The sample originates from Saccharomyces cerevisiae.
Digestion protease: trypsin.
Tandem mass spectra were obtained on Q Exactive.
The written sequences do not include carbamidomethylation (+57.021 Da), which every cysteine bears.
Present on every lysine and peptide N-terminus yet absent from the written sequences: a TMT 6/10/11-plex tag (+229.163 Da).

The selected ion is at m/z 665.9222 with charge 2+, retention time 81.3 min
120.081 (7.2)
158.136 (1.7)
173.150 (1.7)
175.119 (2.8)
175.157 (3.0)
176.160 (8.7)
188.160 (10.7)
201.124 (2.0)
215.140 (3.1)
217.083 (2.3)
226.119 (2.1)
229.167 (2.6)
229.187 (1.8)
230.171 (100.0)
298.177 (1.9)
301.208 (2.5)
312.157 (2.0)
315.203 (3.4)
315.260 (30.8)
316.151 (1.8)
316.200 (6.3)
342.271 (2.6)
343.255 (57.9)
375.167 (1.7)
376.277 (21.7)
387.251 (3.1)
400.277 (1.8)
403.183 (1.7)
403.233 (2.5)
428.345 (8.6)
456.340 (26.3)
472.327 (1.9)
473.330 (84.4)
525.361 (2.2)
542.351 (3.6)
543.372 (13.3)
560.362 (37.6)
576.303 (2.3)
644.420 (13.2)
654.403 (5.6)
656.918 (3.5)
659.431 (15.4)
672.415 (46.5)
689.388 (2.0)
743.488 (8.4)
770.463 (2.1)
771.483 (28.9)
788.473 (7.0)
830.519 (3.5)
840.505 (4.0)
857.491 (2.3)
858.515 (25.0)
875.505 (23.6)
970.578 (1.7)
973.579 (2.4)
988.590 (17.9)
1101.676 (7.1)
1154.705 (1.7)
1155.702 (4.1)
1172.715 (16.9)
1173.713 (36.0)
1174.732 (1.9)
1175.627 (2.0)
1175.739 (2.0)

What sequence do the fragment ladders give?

The precursor ion (m/z 665.9222, charge 2+) has a neutral mass of 1329.830 Da.

Reading the y ions from the C-terminus, with water plus a proton (19.018) as the start:
y1 376.277: +357.259 = K(+229.16)
y2 473.330: +97.053 = P
y3 560.362: +87.032 = S
y4 659.431: +99.069 = V
y5 788.473: +129.042 = E
y6 875.505: +87.032 = S
y7 988.590: +113.085 = L/I
The gap from the last y ion to the whole peptide (MH+) is 342.25, which corresponds to L/I with the terminal +229.16

Reading the b ions from the N-terminus, with a proton (1.007) as the start:
b1 343.255: +342.248 = L/I with the terminal +229.16
b2 456.340: +113.085 = L/I
b3 543.372: +87.032 = S
b4 672.415: +129.043 = E
b5 771.483: +99.068 = V
b6 858.515: +87.032 = S
Remainder from the last b ion to MH+ minus water: 454.31 = possibly K(+229.16) + P (order not shown)

Spectrum assigned to LISEVSPK (calc. 1329.827 Da). Caveat: nothing in these steps tells L from I.

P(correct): 0.99
Peak annotations: 201.124 IS internal; 217.083 SE internal; 230.171 tag ion; 315.260 a1+; 316.151 SEV internal; 343.255 b1+; 376.277 y1+; 403.183 SEVS internal; 428.345 a2+; 456.340 b2+; 473.330 y2+; 525.361 b3-H2O+; 542.351 y3-H2O+; 543.372 b3+; 560.362 y3+; 644.420 a4+; 654.403 b4-H2O+; 656.918 precursor-H2O++; 659.431 y4+; 672.415 b4+; 743.488 a5+; 770.463 y5-H2O+; 771.483 b5+; 788.473 y5+; 830.519 a6+; 840.505 b6-H2O+; 857.491 y6-H2O+; 858.515 b6+; 875.505 y6+; 970.578 y7-H2O+; 988.590 y7+